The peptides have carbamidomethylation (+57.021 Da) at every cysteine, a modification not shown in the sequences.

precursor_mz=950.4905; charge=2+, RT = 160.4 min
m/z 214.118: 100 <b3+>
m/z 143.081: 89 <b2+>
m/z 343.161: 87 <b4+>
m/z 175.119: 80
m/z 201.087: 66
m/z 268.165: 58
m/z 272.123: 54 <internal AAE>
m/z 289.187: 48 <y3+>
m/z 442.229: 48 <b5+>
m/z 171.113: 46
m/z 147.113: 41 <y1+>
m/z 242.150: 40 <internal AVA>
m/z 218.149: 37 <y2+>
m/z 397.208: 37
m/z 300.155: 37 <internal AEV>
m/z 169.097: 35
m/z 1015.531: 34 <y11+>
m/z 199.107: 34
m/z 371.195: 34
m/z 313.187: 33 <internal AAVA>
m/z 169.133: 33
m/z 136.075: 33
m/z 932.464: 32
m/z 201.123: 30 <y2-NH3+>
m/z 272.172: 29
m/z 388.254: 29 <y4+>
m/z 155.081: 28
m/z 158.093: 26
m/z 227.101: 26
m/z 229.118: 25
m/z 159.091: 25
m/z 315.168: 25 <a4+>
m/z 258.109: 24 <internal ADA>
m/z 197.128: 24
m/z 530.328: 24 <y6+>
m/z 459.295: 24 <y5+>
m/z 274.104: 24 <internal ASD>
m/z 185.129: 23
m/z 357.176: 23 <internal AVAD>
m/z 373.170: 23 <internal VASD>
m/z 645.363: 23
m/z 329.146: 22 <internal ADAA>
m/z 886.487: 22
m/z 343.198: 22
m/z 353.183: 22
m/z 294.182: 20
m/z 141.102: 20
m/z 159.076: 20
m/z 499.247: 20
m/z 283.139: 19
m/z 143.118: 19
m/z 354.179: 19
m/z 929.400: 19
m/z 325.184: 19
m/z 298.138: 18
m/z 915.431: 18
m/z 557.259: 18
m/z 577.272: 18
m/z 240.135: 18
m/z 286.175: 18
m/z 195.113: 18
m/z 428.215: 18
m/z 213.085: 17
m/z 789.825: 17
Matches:
* AAAEVASDVAEAVADAAVAAK	firm, 99%
Precursor mass error: +4.2 ppm | Explained intensity: 44% | Bonds covered: 11 of 20 | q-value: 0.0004 | From protein: Uncharacterized protein (CHLRE_14g632350v5, A0A2K3CYS9) | Measured neutral mass: 1898.966 Da | Order not shown by the fragments: A6-A10, E11-D15

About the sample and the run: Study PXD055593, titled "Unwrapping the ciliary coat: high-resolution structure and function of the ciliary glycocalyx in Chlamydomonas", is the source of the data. The sample was taken from Chlamydomonas reinhardtii. Sample conditions: strain: M32; genotype: wild type; material: isolated cilia. The peptides come from proteins digested with trypsin. Instrument and fragmentation method: Q Exactive HF, HCD.